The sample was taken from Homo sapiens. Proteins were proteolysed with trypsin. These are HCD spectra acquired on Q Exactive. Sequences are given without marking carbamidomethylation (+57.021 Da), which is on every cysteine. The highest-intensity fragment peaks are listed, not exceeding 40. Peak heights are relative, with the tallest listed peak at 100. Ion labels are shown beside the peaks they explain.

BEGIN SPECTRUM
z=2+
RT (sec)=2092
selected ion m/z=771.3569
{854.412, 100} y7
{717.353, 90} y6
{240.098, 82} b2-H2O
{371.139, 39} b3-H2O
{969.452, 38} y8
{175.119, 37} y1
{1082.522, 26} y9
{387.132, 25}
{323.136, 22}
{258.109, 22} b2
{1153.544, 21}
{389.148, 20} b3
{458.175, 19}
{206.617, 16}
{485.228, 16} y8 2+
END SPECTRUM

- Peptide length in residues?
  13 amino acid residues.

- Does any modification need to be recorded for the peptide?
  Yes, report deamidation on N6.

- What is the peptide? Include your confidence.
  EQMALN[+0.9840]HGEEQVR
Certainty: 0.99

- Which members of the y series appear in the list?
  y1, y6, y7, y8 and y9.

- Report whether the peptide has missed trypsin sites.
  No, none.